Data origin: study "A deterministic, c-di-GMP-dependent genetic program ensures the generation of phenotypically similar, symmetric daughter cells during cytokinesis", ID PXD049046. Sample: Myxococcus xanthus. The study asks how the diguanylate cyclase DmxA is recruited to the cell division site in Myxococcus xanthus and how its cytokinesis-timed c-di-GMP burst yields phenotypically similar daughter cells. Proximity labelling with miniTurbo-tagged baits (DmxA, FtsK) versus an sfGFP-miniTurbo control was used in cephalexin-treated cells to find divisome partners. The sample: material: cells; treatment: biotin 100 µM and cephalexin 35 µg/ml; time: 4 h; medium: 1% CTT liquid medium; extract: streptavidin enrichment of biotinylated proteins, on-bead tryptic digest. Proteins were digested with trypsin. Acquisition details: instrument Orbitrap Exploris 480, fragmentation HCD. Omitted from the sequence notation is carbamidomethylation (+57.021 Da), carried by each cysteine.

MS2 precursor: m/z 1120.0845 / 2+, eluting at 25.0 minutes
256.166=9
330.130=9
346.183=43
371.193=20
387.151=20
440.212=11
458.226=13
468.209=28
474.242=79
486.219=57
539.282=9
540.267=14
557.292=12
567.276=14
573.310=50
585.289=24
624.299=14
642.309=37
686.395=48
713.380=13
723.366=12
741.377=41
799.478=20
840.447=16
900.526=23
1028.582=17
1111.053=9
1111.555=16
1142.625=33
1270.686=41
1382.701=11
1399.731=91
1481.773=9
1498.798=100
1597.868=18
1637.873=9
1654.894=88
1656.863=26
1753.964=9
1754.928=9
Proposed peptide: VGVDDVGVVEQNQTLLVQGNR - 99%
Precursor error: -2.7 ppm
Matched intensity: 92%
Backbone bonds with an ion: 16 of 20
Precursor neutral mass: 2238.154 Da
Stretches of unproven order: V1-V3, G19-R21
Peak assignments:
256.166=9 "b3"
330.130=9 "internal VDD"
346.183=43 "y3"
371.193=20 "b4"
387.151=20 "internal GVDD"
440.212=11 "unknown"
458.226=13 "a5"
468.209=28 "b5-H2O"
474.242=79 "y4"
486.219=57 "b5"
539.282=9 "unknown"
540.267=14 "unknown"
557.292=12 "a6"
567.276=14 "b6-H2O"
573.310=50 "y5"
585.289=24 "b6"
624.299=14 "b7-H2O"
642.309=37 "b7"
686.395=48 "y6"
713.380=13 "a8"
723.366=12 "b8-H2O"
741.377=41 "b8"
799.478=20 "y7"
840.447=16 "b9"
900.526=23 "y8"
1028.582=17 "y9"
1111.053=9 "unknown"
1111.555=16 "unknown"
1142.625=33 "y10"
1270.686=41 "y11"
1382.701=11 "y12-NH3"
1399.731=91 "y12"
1481.773=9 "y13-NH3"
1498.798=100 "y13"
1597.868=18 "y14"
1637.873=9 "y15-NH3"
1654.894=88 "y15"
1656.863=26 "unknown"
1753.964=9 "y16"
1754.928=9 "unknown"